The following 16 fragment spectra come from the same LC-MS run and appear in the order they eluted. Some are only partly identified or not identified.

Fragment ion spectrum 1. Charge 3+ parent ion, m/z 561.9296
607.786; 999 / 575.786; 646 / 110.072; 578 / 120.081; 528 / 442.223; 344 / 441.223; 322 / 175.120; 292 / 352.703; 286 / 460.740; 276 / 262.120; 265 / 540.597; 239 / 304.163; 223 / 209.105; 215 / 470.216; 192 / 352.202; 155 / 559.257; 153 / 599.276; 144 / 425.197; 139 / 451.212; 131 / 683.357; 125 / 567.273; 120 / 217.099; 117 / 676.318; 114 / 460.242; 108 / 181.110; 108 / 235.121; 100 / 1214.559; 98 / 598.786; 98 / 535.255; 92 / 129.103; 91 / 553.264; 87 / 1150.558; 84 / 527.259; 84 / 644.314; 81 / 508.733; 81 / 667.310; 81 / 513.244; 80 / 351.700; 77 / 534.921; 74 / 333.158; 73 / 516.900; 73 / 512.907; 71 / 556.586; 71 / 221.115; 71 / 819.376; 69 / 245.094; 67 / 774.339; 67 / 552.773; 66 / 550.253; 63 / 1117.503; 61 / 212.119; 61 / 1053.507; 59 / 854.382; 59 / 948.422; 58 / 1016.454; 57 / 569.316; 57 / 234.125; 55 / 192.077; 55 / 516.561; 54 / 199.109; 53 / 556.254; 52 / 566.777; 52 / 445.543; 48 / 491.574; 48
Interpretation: FNAHPTGEM[+15.9949]NKHER
Assignment confidence: confident
Error: +5.1 ppm
Neutral mass: 1682.767 Da
Order taken from the database: G7-E8
Peak identities:
* 607.786 = y10^2+
* 575.786 = y10-CH4SO^2+
* 110.072 = imm. H
* 120.081 = imm. F
* 442.223 = a4
* 441.223 = y3
* 175.120 = y1
* 262.120 = b2
* 540.597 = p-CH4SO^3+
* 304.163 = y2
* 209.105 = int AH
* 470.216 = b4
* 559.257 = y9^2+
* 599.276 = y10-NH3^2+
* 451.212 = y11^3+
* 683.357 = y5
* 567.273 = b5
* 676.318 = y11^2+
* 181.110 = int AH-CO
* 235.121 = int HP
* 1214.559 = y10
* 598.786 = y10-H2O^2+
* 1150.558 = y10-CH4SO
* 527.259 = y9-CH4SO^2+
* 644.314 = y11-CH4SO^2+
* 508.733 = y8^2+
* 667.310 = y11-H2O^2+
* 513.244 = y13^3+ isotope
* 333.158 = b3
* 512.907 = y13^3+
* 556.586 = p-NH3^3+ isotope
* 221.115 = y3^2+
* 245.094 = b2-NH3
* 550.253 = y9-H2O^2+
* 1117.503 = y9
* 1053.507 = y9-CH4SO
* 854.382 = b8
* 1016.454 = y8
* 569.316 = y4
* 234.125 = a2
* 199.109 = int PT
* 556.254 = p-NH3^3+

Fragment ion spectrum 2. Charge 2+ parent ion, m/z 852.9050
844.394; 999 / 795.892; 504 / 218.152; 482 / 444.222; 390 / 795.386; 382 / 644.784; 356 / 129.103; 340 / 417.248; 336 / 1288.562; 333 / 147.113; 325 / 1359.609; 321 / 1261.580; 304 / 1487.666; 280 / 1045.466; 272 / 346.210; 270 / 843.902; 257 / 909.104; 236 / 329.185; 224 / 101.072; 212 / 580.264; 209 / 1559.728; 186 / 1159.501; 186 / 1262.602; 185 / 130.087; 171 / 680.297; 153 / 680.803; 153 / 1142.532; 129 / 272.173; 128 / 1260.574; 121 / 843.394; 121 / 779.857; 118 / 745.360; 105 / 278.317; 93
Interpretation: DTARPNSTW[+15.9949]NEAQAK
Assignment confidence: likely
Neutral mass: 1703.795 Da
Peak identities:
* 844.394 = p-NH3^2+
* 795.892 = y14^2+ isotope
* 218.152 = y2
* 444.222 = b4
* 795.386 = y14^2+
* 644.784 = b11^2+
* 129.103 = y1-H2O
* 417.248 = y4
* 1288.562 = b11
* 147.113 = y1
* 1359.609 = b12
* 1261.580 = y11
* 1487.666 = b13
* 1045.466 = b9
* 346.210 = y3
* 843.902 = p-H2O^2+
* 329.185 = y3-NH3
* 101.072 = imm. Q
* 580.264 = b10^2+
* 1159.501 = b10
* 130.087 = y1-NH3
* 680.297 = b12^2+
* 680.803 = b12^2+ isotope
* 1260.574 = a11
* 843.394 = b8
* 779.857 = b14^2+

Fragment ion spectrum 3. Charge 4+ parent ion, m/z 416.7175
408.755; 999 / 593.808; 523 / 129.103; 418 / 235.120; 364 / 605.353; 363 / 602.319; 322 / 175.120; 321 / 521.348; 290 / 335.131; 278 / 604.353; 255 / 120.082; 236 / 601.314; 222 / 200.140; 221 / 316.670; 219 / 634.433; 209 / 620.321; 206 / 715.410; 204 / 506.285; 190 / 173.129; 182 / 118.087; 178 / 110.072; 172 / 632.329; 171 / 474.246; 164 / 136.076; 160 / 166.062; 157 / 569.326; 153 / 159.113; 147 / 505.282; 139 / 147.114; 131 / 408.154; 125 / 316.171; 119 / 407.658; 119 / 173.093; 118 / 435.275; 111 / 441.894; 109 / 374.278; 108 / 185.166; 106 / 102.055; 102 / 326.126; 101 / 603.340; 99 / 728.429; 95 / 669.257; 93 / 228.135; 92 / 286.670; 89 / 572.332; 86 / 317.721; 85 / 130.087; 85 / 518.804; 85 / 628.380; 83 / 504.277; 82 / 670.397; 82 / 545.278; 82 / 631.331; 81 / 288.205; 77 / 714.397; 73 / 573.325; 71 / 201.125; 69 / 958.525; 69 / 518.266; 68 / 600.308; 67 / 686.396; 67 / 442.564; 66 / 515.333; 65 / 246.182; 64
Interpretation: GSVPHPMEEKHFIR
Assignment confidence: confident
Error: +6.5 ppm
Neutral mass: 1662.841 Da
Order taken from the database: G1-V3, E8-K10
Peak identities:
* 593.808 = y9^2+
* 175.120 = y1
* 120.082 = imm. F
* 110.072 = imm. H
* 474.246 = y11^3+
* 435.275 = y3
* 441.894 = y10^3+
* 102.055 = imm. E
* 286.670 = y4^2+
* 572.332 = y4
* 545.278 = y8^2+
* 288.205 = y2
* 958.525 = y7

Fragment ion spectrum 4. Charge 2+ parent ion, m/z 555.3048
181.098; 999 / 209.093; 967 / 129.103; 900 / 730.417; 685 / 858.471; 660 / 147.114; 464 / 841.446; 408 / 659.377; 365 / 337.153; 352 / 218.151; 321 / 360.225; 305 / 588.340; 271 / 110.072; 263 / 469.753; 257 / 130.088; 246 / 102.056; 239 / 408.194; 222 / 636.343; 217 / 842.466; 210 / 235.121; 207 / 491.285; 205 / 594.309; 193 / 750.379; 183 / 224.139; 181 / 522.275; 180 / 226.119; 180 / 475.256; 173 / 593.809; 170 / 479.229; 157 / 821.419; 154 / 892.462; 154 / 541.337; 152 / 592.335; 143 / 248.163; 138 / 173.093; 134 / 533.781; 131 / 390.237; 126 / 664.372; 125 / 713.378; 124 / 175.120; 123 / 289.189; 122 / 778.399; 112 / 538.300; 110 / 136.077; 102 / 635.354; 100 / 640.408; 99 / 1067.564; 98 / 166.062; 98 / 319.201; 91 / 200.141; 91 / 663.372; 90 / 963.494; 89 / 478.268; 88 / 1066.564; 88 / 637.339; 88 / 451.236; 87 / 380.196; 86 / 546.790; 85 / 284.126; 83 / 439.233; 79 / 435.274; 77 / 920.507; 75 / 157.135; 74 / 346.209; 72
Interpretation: AT[-18.0106]PQAALDAAAK
Assignment confidence: probable
Error: +6.6 ppm
Neutral mass: 1108.595 Da
Order taken from the database: A1-T2
Peak identities:
* 181.098 = int T[-18.0106]P
* 129.103 = y1-H2O
* 730.417 = y8
* 858.471 = y9
* 147.114 = y1
* 841.446 = y9-NH3
* 659.377 = y7
* 218.151 = y2
* 360.225 = y4
* 588.340 = y6
* 469.753 = y10-NH3^2+
* 130.088 = y1-NH3
* 750.379 = b8
* 224.139 = a3
* 522.275 = b6
* 226.119 = int PQ
* 475.256 = y5
* 821.419 = b9
* 892.462 = b10
* 713.378 = y8-NH3
* 289.189 = y3
* 635.354 = b7
* 200.141 = y2-H2O
* 963.494 = b11
* 478.268 = y10^2+
* 451.236 = b5
* 380.196 = b4
* 546.790 = p-NH3^2+

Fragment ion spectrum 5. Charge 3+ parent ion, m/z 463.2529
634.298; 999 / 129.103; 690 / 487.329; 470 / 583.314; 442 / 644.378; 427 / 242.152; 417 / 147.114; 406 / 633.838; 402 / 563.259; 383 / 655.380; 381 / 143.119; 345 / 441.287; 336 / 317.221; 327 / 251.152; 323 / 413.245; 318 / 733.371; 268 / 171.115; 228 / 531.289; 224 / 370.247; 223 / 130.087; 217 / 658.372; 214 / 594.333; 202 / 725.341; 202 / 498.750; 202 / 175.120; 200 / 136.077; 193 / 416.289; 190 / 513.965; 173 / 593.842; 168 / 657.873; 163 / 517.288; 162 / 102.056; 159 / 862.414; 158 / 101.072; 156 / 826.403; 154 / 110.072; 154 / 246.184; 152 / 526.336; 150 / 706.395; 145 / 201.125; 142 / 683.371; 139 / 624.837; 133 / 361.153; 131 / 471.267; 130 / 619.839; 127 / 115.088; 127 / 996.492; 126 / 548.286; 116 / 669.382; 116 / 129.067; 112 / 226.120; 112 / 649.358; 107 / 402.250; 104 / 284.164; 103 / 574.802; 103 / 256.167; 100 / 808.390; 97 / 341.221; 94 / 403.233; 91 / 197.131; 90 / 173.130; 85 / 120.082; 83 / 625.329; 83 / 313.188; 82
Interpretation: KGQVLEVAD[-18.0106]GYAR
Assignment confidence: probable
Error: +8.1 ppm
Neutral mass: 1386.737 Da
Order taken from the database: K1-L5, D9-A12
Peak identities:
* 634.298 = y6
* 563.259 = y5
* 655.380 = b6
* 413.245 = int LEVA
* 733.371 = y7
* 175.120 = y1
* 136.077 = imm. Y
* 102.056 = imm. E
* 862.414 = y8
* 101.072 = imm. Q
* 526.336 = b5
* 341.221 = int QVL

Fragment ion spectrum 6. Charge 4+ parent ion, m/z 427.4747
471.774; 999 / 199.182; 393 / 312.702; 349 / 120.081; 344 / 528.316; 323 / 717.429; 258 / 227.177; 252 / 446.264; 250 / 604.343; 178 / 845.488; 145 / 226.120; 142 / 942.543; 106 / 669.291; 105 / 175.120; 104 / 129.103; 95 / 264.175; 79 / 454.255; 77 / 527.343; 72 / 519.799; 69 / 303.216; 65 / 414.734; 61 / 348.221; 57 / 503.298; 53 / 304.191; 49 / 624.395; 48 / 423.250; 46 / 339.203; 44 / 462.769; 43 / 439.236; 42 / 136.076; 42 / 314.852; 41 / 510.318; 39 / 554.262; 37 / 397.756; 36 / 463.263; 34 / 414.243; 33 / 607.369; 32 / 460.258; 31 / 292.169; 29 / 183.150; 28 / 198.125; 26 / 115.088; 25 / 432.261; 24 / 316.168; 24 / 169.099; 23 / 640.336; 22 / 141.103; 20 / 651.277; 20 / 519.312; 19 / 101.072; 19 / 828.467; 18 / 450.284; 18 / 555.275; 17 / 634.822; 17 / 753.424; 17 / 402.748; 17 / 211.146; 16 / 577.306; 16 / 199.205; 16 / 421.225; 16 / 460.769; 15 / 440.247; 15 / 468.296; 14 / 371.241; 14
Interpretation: KYFDDFN[-17.0265]VAPPVRR
Assignment confidence: likely
Neutral mass: 1705.870 Da
Peak identities:
* 312.702 = y5^2+
* 120.081 = imm. F
* 446.264 = y8^2+
* 669.291 = b5
* 175.120 = y1
* 264.175 = y4^2+
* 527.343 = y4
* 519.799 = y9^2+
* 348.221 = y6^2+
* 304.191 = y5-NH3^2+
* 624.395 = y5
* 439.236 = b3
* 136.076 = imm. Y
* 510.318 = y4-NH3
* 554.262 = b4
* 397.756 = y7^2+
* 607.369 = y5-NH3
* 292.169 = b2
* 651.277 = b5-H2O
* 450.284 = int PPVR
* 634.822 = y11^2+
* 577.306 = y10^2+
* 421.225 = b3-H2O

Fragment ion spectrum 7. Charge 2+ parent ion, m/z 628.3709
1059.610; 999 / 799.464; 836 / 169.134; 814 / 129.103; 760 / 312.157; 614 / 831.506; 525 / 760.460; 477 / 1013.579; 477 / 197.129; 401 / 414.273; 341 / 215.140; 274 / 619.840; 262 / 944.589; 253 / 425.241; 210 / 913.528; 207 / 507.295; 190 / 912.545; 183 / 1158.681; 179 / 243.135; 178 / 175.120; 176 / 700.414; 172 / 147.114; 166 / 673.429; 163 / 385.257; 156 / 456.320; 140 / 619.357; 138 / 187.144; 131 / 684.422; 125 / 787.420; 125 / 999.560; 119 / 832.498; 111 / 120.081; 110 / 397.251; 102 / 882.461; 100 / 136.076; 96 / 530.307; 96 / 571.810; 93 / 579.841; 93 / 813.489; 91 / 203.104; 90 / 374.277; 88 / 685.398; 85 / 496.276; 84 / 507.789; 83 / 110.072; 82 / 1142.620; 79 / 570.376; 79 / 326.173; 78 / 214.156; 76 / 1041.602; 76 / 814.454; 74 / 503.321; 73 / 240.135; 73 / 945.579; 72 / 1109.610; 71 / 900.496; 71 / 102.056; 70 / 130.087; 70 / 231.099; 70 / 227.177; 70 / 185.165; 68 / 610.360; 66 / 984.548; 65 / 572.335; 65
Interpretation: PVDLASGIEKVK
Assignment confidence: confident
Error: +7.1 ppm
Neutral mass: 1254.727 Da
Order taken from the database: G7-I8, K10-V11
Peak identities:
* 1059.610 = y10
* 169.134 = a2
* 129.103 = y1-H2O
* 312.157 = b3
* 831.506 = y8
* 760.460 = y7
* 197.129 = b2
* 215.140 = int IE-CO
* 944.589 = y9
* 425.241 = b4
* 1158.681 = y11
* 243.135 = int IE
* 147.114 = y1
* 673.429 = y6
* 619.357 = p-H2O^2+
* 882.461 = b9
* 530.307 = y10^2+
* 579.841 = y11^2+
* 813.489 = y8-H2O
* 374.277 = y3
* 496.276 = b5
* 1041.602 = y10-H2O
* 503.321 = y4
* 102.056 = imm. E
* 130.087 = y1-NH3

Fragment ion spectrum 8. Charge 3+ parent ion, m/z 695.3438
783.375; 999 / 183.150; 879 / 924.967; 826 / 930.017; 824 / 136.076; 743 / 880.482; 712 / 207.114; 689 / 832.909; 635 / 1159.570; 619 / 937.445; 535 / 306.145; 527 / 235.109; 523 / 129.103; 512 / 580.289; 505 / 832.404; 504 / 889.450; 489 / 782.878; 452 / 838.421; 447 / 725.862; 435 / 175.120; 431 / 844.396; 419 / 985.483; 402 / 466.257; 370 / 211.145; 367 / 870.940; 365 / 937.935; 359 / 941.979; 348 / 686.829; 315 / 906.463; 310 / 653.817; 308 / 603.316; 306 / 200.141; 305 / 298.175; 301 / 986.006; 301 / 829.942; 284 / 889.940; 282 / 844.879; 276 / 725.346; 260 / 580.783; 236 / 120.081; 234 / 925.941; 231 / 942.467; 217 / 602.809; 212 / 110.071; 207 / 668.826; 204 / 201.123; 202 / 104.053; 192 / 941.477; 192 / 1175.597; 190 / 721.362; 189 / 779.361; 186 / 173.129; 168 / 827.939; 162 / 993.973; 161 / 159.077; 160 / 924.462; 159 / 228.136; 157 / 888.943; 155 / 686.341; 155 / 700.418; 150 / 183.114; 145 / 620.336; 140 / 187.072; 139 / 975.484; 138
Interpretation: PLSVSYMFPSHGSVEPGHR
Assignment confidence: confident
Error: +7.2 ppm
Neutral mass: 2083.010 Da
Order taken from the database: S5-M7, P9-S10, G12-E15, P16-H18
Peak identities:
* 183.150 = a2
* 136.076 = imm. Y
* 1159.570 = y11
* 937.445 = y17^2+
* 580.289 = y11^2+
* 838.421 = y8
* 175.120 = y1
* 844.396 = y15^2+
* 985.483 = y18-NH3^2+
* 466.257 = y4
* 211.145 = b2
* 686.829 = b13-H2O^2+
* 653.817 = y12^2+
* 298.175 = b3
* 120.081 = imm. F
* 110.071 = imm. H
* 104.053 = imm. M
* 993.973 = y18^2+
* 975.484 = y9

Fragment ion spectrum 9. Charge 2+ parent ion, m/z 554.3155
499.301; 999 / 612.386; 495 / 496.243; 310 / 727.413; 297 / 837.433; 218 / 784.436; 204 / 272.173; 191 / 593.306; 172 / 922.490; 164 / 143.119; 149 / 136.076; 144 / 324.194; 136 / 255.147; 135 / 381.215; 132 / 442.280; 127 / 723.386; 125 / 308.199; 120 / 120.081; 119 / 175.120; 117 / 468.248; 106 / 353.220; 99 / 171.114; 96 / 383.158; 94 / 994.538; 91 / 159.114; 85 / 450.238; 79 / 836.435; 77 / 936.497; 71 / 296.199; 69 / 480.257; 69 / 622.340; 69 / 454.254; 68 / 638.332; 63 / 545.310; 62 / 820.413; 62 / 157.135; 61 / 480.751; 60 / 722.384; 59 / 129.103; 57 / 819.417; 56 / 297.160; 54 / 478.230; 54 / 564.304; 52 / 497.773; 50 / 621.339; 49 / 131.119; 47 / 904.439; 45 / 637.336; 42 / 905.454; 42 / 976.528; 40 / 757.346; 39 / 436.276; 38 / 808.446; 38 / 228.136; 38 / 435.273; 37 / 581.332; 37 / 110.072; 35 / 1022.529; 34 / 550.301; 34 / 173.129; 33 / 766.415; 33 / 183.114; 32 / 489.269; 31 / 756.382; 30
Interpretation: LN[-17.0265]LGDIGGIPR
Assignment confidence: possible
Neutral mass: 1106.616 Da
Peak identities:
* 499.301 = y5
* 612.386 = y6
* 496.243 = b5
* 727.413 = y7
* 784.436 = y8
* 272.173 = y2
* 143.119 = int LG-CO
* 324.194 = b3
* 255.147 = y2-NH3
* 381.215 = b4
* 442.280 = y4
* 175.120 = y1
* 468.248 = a5
* 353.220 = a4
* 171.114 = int LG
* 383.158 = int N[-17.0265]LGD
* 994.538 = y10
* 296.199 = a3
* 545.310 = p-H2O^2+
* 478.230 = b5-H2O
* 497.773 = y10^2+
* 976.528 = y10-H2O
* 228.136 = int IGG
* 183.114 = a2

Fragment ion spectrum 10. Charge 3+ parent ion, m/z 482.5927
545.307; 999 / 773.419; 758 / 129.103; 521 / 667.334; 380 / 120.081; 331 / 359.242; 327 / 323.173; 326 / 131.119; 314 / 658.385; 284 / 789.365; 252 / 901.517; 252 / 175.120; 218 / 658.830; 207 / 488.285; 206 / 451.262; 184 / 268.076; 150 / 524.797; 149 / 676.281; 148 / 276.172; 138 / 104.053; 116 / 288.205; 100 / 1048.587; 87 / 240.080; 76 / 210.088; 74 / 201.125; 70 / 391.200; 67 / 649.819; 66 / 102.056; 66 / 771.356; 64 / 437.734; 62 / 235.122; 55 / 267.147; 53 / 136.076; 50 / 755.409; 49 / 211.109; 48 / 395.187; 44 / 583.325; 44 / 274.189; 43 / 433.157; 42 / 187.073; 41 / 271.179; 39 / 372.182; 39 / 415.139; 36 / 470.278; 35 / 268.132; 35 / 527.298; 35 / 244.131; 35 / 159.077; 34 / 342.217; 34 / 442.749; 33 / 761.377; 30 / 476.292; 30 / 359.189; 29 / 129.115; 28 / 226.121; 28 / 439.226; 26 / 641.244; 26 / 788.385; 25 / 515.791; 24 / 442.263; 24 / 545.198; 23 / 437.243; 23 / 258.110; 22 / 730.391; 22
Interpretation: no reliable match
Neutral mass: 1444.756 Da

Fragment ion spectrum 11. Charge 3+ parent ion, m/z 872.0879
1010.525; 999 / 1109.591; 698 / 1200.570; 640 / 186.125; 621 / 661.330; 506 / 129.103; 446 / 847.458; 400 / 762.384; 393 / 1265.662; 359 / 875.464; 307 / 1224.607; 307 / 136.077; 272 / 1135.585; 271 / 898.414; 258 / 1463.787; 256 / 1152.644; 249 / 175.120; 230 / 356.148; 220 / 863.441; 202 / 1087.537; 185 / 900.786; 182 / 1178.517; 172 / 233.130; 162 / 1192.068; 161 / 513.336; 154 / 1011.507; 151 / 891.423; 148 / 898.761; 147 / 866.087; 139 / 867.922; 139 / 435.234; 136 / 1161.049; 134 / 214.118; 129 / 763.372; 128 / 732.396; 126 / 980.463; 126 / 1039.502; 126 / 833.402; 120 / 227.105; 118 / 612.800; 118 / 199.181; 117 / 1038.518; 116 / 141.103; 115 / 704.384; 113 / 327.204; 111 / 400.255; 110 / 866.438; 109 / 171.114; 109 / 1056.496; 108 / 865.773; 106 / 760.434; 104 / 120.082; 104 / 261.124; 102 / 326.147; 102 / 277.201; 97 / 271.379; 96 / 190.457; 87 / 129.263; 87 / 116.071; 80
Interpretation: NVPSDRFMVETDSPYLTPEPYR via the M+1 peak
Assignment confidence: probable
Neutral mass: 2613.242 Da (M+1 peak)
Order taken from the database: N1-V2, P3-S13, P18-E19, P20-Y21
Peak identities:
* 1200.570 = y20^2+
* 186.125 = a2
* 661.330 = y5
* 762.384 = y6
* 875.464 = y7
* 136.077 = imm. Y
* 1135.585 = y9
* 175.120 = y1
* 1192.068 = y20-NH3^2+
* 866.087 = p-NH3^3+
* 435.234 = y3
* 214.118 = b2
* 1038.518 = y8
* 120.082 = imm. F

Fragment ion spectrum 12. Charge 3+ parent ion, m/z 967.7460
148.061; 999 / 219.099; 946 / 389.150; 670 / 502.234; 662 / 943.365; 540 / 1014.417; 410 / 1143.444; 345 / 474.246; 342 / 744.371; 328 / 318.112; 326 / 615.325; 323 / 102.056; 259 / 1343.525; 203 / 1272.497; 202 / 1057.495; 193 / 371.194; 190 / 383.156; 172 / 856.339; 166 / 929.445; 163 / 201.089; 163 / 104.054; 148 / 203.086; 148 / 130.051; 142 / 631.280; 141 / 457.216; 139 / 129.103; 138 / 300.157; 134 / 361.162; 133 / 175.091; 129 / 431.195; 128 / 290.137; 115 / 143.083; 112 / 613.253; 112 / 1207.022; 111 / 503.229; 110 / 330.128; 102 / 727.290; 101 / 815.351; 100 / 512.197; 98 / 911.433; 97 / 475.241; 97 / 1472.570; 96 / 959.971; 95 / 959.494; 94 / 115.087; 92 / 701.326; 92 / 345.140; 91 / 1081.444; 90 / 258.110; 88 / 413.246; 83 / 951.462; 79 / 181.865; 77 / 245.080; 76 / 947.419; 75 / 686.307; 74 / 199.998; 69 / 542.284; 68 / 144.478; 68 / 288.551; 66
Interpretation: MADAILEGQQGSLDEAEEASENTEAAAE with a sodium ion in place of a proton (+21.982 Da); the site is not settled
Assignment confidence: probable
Neutral mass: 2900.216 Da
Peak identities:
* 148.061 = y1
* 219.099 = y2
* 389.150 = b4
* 502.234 = b5
* 943.365 = y9
* 1014.417 = y10
* 1143.444 = y11
* 744.371 = b7
* 318.112 = b3
* 615.325 = b6
* 102.056 = imm. E
* 1343.525 = y13
* 1272.497 = y12
* 1057.495 = b10
* 371.194 = int ADAI
* 856.339 = y8
* 929.445 = b9
* 201.089 = y2-H2O
* 104.054 = imm. M
* 203.086 = b2
* 130.051 = y1-H2O
* 300.157 = int DAI
* 175.091 = a2
* 290.137 = y3
* 143.083 = int AA
* 613.253 = y6
* 727.290 = y7
* 512.197 = y5
* 911.433 = b9-H2O
* 1472.570 = y14
* 115.087 = int AA-CO
* 345.140 = int ENT
* 258.110 = int ADA
* 245.080 = int DE

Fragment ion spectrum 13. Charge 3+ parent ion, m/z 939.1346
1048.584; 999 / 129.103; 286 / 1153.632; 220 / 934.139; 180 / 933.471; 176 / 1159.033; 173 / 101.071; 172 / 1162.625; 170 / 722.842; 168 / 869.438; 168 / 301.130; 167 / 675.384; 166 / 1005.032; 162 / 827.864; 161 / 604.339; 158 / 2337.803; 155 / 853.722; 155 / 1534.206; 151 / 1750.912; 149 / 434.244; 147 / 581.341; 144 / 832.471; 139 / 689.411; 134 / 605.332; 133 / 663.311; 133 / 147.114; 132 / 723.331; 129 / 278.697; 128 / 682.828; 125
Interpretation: NPHYFM[+15.9949]KDQYGQQLPYLAGITWK via the M+1 peak
Assignment confidence: possible
Close rivals: NPH[+15.9949]YFMKDQYGQQLPYLAGITWK via the M+1 peak (unlikely); N[+0.9840]PHYFM[+15.9949]KDQYGQQLPYLAGITWK (unlikely)
Neutral mass: 2814.382 Da (M+1 peak)
Peak identities (best match):
* 1048.584 = y9
* 129.103 = y1-H2O
* 101.071 = imm. Q
* 675.384 = y6
* 1005.032 = y17^2+
* 604.339 = y5
* 434.244 = y3
* 581.341 = y10^2+
* 147.114 = y1

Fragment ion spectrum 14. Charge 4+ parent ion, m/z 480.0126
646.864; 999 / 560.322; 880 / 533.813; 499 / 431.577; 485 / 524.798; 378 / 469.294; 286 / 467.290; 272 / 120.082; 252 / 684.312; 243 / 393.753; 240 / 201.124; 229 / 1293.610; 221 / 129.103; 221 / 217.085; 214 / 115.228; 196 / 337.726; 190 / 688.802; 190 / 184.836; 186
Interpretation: FAHEQALADFLTAAVRR via the M+1 peak
Assignment confidence: probable
Neutral mass: 1916.021 Da (M+1 peak)
Order taken from the database: F1-A6, L11-R17
Peak identities:
* 560.322 = y10^2+
* 524.798 = y9^2+
* 467.290 = y8^2+
* 120.082 = imm. F
* 684.312 = b6
* 393.753 = y7^2+

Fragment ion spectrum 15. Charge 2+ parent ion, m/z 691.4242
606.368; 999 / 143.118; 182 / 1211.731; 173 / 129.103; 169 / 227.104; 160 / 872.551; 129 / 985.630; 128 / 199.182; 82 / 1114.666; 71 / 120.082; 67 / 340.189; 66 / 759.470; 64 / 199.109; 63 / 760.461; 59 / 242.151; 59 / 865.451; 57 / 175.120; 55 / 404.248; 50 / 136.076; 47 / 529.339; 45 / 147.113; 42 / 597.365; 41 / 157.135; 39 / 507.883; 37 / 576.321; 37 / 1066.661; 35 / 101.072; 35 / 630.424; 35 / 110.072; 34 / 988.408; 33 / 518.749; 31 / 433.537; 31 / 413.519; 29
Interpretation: GIPELLELLKEK
Assignment confidence: confident
Error: +8.0 ppm
Neutral mass: 1380.834 Da
Order taken from the database: G1-I2, K10-E11
Peak identities:
* 606.368 = y10^2+
* 143.118 = a2
* 1211.731 = y10
* 129.103 = y1-H2O
* 227.104 = int PE
* 872.551 = y7
* 985.630 = y8
* 1114.666 = y9
* 340.189 = int IPE
* 759.470 = y6
* 199.109 = int PE-CO
* 404.248 = y3
* 147.113 = y1
* 597.365 = y10-H2O^2+
* 630.424 = y5

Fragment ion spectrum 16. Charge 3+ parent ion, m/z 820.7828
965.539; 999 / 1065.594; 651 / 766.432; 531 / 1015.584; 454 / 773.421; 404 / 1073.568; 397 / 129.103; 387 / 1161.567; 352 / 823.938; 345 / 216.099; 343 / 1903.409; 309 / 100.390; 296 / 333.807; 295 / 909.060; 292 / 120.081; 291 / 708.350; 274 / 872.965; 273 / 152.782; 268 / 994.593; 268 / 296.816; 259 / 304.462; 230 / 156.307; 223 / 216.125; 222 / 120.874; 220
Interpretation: MAQTVGLIDPLLIGSGVGIEDLAR with a sodium ion in place of a proton (+21.982 Da); the site is not settled
Assignment confidence: possible
Neutral mass: 2459.327 Da
Peak identities:
* 965.539 = y19^2+
* 1065.594 = y21^2+
* 773.421 = y7
* 1073.568 = y11
* 823.938 = y16^2+

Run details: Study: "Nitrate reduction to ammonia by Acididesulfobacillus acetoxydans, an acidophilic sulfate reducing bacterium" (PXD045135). The analysed material came from Acididesulfobacillus acetoxydans. Sample conditions: strain: DSM 29876; material: cells; medium: anoxic basal medium with glycerol and yeast extract; time: mid-exponential phase; treatment: nitrate as electron acceptor (20 mM nitrate). Enzyme used for proteolysis: trypsin. Fragment spectra were generated by HCD and measured on Orbitrap Exploris 480.